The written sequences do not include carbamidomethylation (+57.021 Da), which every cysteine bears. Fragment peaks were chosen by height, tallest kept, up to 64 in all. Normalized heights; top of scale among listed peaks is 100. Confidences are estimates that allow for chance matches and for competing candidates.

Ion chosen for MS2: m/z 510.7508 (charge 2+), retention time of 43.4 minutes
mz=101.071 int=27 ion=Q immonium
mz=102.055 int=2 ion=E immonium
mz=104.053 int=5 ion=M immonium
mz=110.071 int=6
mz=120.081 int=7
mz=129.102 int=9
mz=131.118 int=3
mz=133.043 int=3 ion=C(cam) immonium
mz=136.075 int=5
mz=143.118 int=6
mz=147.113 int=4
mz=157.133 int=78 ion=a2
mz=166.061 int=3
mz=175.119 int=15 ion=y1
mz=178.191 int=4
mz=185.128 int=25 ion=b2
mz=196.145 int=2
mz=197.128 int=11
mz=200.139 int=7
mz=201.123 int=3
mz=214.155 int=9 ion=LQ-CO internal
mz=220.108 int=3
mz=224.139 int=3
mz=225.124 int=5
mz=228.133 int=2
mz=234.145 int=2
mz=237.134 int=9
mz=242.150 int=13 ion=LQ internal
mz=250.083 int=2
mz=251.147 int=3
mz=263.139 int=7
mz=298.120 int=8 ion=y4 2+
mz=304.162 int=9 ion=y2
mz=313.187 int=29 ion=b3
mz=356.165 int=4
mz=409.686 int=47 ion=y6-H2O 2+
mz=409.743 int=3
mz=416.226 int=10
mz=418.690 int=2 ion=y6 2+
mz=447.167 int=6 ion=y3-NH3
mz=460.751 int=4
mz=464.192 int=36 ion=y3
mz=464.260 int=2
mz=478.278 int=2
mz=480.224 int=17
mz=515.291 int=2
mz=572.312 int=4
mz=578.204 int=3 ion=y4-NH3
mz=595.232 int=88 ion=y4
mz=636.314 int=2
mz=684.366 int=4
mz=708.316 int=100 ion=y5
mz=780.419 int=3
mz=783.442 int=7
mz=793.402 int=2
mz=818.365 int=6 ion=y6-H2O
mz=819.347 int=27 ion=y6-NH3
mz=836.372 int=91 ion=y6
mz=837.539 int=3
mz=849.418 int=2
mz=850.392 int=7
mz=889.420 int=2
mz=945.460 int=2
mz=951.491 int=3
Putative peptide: ALQIMCER (prob. 99%)
Formula: C41H73N13O13S2
Theoretical neutral mass: 1019.4892 Da
Explained intensity: 77%
Cleavages seen: 6 of 7
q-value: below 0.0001
From protein: Acyl-CoA dehydrogenase family member 11 (ACAD11, Q709F0)
Residues the ladder does not order: A1-L2

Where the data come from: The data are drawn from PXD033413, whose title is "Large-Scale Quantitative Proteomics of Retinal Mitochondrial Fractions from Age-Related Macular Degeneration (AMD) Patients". Source organism: Homo sapiens. Sample details: material: retinal pigment epithelium, organelle-enriched fraction; clinical group: no AMD (Minnesota Grading System stage 1). Enzyme used for proteolysis: trypsin. Run on Orbitrap Fusion Lumos.